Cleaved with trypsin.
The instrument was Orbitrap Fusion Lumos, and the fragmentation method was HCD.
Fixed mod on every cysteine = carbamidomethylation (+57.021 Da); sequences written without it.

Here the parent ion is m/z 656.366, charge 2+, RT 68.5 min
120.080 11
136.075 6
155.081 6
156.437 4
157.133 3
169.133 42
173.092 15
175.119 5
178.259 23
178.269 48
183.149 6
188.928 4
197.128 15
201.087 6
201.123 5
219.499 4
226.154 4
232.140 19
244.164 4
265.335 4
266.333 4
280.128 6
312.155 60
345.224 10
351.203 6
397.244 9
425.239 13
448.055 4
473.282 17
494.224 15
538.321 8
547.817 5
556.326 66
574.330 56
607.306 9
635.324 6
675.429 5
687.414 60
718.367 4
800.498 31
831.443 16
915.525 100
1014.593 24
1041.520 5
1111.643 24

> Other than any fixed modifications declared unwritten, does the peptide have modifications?
No, nothing to report.

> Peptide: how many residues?
12 residues long.

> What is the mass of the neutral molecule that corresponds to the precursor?
Applying (m/z − 1.00728) × 2 yields 1310.717 Da.

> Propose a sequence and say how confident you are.
EAPVDLLTQIGR
Assignment confidence: confident

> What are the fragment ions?
internal PV-28 at 169.133; a2 at 173.092; y1 at 175.119; internal PV at 197.128; b2 at 201.087; y2 at 232.140; b3-18 at 280.128; internal PVD at 312.155; y3 at 345.224; internal PVDL at 425.239; y4 at 473.282; b5-18 at 494.224; internal PVDLL at 538.321; y10-17(2+) at 547.817; y10(2+) at 556.326; y5 at 574.330; b6-18 at 607.306; y6 at 687.414; y7 at 800.498; y8 at 915.525; y9 at 1014.593; y10 at 1111.643

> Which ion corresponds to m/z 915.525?
m/z: 915.525 | Ion: y8 | Description: the last 8 residues (DLLTQIGR), charge 1+

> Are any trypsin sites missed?
No.

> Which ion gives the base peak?
The m/z 915.525 peak is y8, meaning the last 8 residues (DLLTQIGR), charge 1+.